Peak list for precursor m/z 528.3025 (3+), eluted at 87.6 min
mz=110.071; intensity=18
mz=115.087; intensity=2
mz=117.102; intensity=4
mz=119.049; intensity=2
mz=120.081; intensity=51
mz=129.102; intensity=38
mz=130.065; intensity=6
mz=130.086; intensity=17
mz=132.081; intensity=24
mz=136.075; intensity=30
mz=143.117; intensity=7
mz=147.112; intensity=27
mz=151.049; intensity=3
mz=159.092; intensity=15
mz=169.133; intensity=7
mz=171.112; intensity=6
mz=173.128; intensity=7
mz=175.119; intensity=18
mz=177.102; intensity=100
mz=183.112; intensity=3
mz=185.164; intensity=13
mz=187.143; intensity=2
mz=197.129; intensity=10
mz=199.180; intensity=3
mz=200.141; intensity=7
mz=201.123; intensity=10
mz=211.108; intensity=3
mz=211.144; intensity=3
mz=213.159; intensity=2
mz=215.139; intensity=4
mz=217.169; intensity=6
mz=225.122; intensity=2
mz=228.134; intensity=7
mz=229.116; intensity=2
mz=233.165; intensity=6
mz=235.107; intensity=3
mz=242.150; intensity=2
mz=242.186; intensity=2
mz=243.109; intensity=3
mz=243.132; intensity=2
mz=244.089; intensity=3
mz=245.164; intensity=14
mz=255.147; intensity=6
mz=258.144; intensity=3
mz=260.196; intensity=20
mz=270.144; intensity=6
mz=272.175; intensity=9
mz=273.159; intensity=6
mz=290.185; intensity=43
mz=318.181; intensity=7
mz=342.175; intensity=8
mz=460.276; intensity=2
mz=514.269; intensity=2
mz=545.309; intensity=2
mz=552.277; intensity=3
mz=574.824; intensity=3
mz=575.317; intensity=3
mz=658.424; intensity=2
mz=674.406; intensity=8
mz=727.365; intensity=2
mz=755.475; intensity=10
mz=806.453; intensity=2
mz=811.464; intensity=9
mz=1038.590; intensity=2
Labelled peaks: 147.112 -> y1 +K | 260.196 -> y2 +L | 460.276 -> y4 +AE | 674.406 -> y6 +TL | 811.464 -> y7 +H | 1038.590 -> y9 +NI | 318.181 -> b2 +(cam)-FL | 545.309 -> b4 +VQ | 129.102 -> y1-H2O | 130.086 -> y1-NH3 | 242.186 -> y2-H2O | 574.824 -> y10-H2O^2 | 575.317 -> y10-NH3^2 | 177.102 -> a1 | 290.185 -> a2 | 185.164 -> int LV-CO | 187.143 -> int TL-CO | 197.129 -> int TL-H2O | 200.141 -> int VQ-CO | 213.159 -> int LV | 215.139 -> int TL | 225.122 -> int EL-H2O | 228.134 -> int VQ | 243.109 -> int QN | 243.132 -> int EL | 342.175 -> int VQN | 110.071 -> immonium H | 120.081 -> immonium F
Peptide matches:
1. (cam)-FLVQNIHTLAELK (70%)
Precursor neutral mass: 1581.886 Da

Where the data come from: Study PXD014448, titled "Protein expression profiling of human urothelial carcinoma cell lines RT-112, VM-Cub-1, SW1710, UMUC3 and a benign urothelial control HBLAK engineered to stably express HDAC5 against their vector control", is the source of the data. organism=Homo sapiens. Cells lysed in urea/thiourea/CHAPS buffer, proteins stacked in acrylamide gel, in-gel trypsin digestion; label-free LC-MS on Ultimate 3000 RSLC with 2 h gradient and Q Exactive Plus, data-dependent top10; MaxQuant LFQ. Sample conditions: strain: UM-UC-3; material: cultured cells; genotype: HDAC5 overexpression (lentiviral); health: urothelial carcinoma; medium: DMEM GlutaMAX with 10% fetal calf serum. Protease: trypsin. Fragmented using HCD.